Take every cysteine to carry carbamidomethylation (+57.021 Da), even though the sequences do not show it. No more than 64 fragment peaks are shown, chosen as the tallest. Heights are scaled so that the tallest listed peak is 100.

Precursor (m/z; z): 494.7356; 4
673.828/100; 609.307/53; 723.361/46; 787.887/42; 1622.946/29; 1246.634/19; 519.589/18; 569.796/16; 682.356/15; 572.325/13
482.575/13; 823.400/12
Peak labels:
- 482.575: y11 3+
- 609.307: y9 2+
- 673.828: y10 2+
- 723.361: y11 2+
- 787.887: y12 2+
- 823.400: y13 2+
Best candidate: SNEAEVESLREEYHQR
Probability correct: 0.90
Modified residues: none
Error: +5.1 ppm
Intensity explained: 71%
Bonds covered: 5 of 15
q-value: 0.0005
Precursor neutral mass: 1974.913 Da

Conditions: Organism(s): Arabidopsis thaliana. Sample details: strain: Col-0; time: 2.5 weeks growth; medium: soil, 16 hour photoperiod. Protease: trypsin. Data acquired on Q Exactive.